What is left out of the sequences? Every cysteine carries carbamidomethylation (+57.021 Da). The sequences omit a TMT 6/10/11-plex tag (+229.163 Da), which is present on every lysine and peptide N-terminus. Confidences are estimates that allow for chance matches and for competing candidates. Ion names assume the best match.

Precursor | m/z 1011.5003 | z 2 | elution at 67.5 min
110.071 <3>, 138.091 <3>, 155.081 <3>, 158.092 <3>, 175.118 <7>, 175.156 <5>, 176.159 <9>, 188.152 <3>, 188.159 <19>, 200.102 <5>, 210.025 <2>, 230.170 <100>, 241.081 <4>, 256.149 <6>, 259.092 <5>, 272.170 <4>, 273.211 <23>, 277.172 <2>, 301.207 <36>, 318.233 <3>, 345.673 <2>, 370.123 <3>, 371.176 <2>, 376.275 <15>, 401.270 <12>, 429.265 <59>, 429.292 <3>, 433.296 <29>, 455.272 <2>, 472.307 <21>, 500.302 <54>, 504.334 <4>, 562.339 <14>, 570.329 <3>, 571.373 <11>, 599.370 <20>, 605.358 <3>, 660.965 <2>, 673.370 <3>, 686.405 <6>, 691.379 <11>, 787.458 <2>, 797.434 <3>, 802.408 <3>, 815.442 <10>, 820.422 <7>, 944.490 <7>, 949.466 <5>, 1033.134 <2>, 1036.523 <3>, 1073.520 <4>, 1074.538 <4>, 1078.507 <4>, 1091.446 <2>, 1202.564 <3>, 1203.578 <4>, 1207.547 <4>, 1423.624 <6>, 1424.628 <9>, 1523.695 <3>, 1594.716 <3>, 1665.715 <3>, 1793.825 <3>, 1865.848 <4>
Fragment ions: 230.17: cleaved tag | 429.27: b2 | 500.30: b3 | 301.21: b1 | 433.30: y2 | 273.21: a1 | 472.31: a3 | 599.37: b4 | 376.28: y1 | 562.34: y3 | 401.27: a2 | 691.38: y4 | 571.37: a4 | 815.44: b6 | 1424.63: y10 M+1 | 944.49: b7 | 820.42: y5 | 1423.62: y10 | 686.41: b5 | 259.09: EE internal | 949.47: y6 | 200.10: QA internal | 1078.51: y7 | 1207.55: y8 | 241.08: EE-H2O internal | 1073.52: b8 | 802.41: y5-H2O | 797.43: b6-H2O | 1202.56: b9 | 673.37: y4-H2O
ID: AQAVSEEEEEEEGK (0.99)
Chemical formula: C78[13C]8H138N18[15N]2O35
Explained intensity: 79%
Bond coverage: 13 of 13
Source protein: ATP-dependent RNA helicase DDX24 (DDX24, Q9GZR7)
Organism: Homo sapiens
Measured neutral mass: 2020.986 Da
Order not shown by the fragments: none

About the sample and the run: Sample source (organism): Homo sapiens. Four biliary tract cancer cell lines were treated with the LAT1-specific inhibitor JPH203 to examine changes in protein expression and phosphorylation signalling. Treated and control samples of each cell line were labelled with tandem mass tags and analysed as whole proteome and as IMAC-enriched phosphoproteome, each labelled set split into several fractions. Conditions of this sample: strain: KKU-213; material: biliary tract cancer cells; extract: whole proteome. Digested with trypsin. Spectra from Q Exactive.